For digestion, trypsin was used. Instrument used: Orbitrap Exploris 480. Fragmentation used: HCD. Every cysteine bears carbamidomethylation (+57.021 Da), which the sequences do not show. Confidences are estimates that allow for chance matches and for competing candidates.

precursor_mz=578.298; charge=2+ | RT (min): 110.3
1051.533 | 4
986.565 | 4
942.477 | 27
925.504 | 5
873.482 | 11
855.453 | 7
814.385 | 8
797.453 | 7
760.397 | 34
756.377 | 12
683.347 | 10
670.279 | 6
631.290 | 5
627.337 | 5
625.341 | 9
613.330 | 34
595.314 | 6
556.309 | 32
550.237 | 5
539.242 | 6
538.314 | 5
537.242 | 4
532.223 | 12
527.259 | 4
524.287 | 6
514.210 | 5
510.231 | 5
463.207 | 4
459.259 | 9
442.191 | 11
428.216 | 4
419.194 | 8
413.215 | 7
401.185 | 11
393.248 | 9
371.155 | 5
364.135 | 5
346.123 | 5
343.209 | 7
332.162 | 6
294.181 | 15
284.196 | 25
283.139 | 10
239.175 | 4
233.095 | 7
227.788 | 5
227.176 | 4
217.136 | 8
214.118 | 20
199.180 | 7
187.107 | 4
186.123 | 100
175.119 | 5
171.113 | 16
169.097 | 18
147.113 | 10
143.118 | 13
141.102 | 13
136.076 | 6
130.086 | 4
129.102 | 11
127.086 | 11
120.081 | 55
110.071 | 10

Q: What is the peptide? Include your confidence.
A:
1. NVSVMTMVFK: 99%

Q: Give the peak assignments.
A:
120.081  imm(F)
129.102  y1-H2O
130.086  y1-NH3
147.113  y1
186.123  a2
214.118  b2
283.139  b3-H2O
294.181  y2
332.162  int. VMT
346.123  int. MTM-H2O
364.135  int. MTM
393.248  y3
419.194  int. SVMT
463.207  int. VMTM
524.287  y4
625.341  y5
756.377  y6
855.453  y7
942.477  y8
Looks chimeric with: GILLFGPPGTGK, charge 2, m/z 578.84; its peaks: b2 171.113, b3 284.196, y5 459.259, y6 556.309, y7 613.330, y8 760.397, y9 873.482, y10 986.565